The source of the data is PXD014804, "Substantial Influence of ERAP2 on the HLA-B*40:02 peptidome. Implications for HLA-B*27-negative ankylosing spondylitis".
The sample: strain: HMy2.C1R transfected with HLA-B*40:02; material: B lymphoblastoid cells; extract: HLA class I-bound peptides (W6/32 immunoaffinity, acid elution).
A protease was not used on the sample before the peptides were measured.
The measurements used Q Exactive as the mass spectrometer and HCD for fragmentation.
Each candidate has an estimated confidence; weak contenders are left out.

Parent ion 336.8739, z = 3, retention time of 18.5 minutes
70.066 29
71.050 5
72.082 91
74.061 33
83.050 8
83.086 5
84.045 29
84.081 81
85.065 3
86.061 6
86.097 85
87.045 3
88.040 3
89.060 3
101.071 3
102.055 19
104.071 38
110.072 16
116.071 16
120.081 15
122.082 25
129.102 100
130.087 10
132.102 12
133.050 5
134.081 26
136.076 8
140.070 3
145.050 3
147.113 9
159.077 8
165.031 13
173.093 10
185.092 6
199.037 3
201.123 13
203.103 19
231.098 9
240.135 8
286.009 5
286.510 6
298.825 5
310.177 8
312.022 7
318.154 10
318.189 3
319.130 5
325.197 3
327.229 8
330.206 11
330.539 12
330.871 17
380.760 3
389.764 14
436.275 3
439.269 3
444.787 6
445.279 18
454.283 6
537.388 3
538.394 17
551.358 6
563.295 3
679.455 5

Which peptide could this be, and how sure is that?
  TEVKKIYK | 0.99

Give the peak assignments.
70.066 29 unassigned
71.050 5 unassigned
72.082 91 immonium V
74.061 33 y1 2+
83.050 8 unassigned
83.086 5 unassigned
84.045 29 immonium E-H2O
84.081 81 immonium K-NH3
85.065 3 unassigned
86.061 6 unassigned
86.097 85 immonium L/I
87.045 3 unassigned
88.040 3 unassigned
89.060 3 unassigned
101.071 3 unassigned
102.055 19 immonium E
104.071 38 unassigned
110.072 16 unassigned
116.071 16 unassigned
120.081 15 unassigned
122.082 25 unassigned
129.102 100 y1-H2O
130.087 10 y1-NH3
132.102 12 unassigned
133.050 5 unassigned
134.081 26 unassigned
136.076 8 immonium Y
140.070 3 unassigned
145.050 3 unassigned
147.113 9 y1
159.077 8 unassigned
165.031 13 unassigned
173.093 10 unassigned
185.092 6 unassigned
199.037 3 unassigned
201.123 13 unassigned
203.103 19 a2
231.098 9 b2
240.135 8 unassigned
286.009 5 unassigned
286.510 6 unassigned
298.825 5 unassigned
310.177 8 y2
312.022 7 unassigned
318.154 10 unassigned
318.189 3 unassigned
319.130 5 unassigned
325.197 3 unassigned
327.229 8 unassigned
330.206 11 unassigned
330.539 12 unassigned
330.871 17 p-H2O 3+
380.760 3 unassigned
389.764 14 y6 2+
436.275 3 unassigned
439.269 3 unassigned
444.787 6 unassigned
445.279 18 y7-H2O 2+
454.283 6 y7 2+
537.388 3 unassigned
538.394 17 unassigned
551.358 6 y4
563.295 3 unassigned
679.455 5 y5

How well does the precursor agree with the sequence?
The theoretical value, m/z 336.8745, yields a relative error of -1.6 ppm.

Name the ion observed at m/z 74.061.
The ion observed at m/z 74.061 is y1 2+. It represents the last residue (K), charge 2+.

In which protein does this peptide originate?
EKC/KEOPS complex subunit TPRKB (TPRKB, Q9Y3C4), residues 143 to 150.

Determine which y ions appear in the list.
y1, y2, y4, y5, y6 and y7.